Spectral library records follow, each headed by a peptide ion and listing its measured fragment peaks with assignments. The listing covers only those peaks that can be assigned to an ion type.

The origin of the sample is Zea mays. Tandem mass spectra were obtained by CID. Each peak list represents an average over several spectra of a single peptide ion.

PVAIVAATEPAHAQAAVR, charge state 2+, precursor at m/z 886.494
268.159 37 b3
353.247 13 a4
381.244 45 b4
452.317 17 a5
480.313 50 b5
551.345 55 b6
594.392 7 a7
615.349 15 y6
622.381 29 b7
646.833 13 y13(2+)
705.412 8 b8-H2O
752.407 13 y7
788.418 24 y16(2+)
834.467 30 b9-H2O
835.459 14 b9-H2O 13C
852.475 22 b9
877.979 19 precursor-NH3(2+)
920.495 100 y9
1049.529 24 y10
1150.578 28 y11
1151.590 30 y11 13C
1221.625 16 y12
1292.659 34 y13
1391.734 12 y14
Assignment confidence: very strong

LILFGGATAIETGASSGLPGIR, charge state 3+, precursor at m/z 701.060
199.174 12 a2
227.171 16 b2
442.271 62 y4
601.360 33 b6
612.375 64 y6
672.399 15 b7
699.403 93 y7
755.431 13 b8-H2O
773.442 15 b8
786.435 100 y8
826.463 21 b9-H2O
844.479 31 b9
857.469 44 y9
914.492 68 y10
957.566 18 b10
1015.537 42 y11
1144.582 18 y12
1257.660 10 y13
Assignment confidence: very strong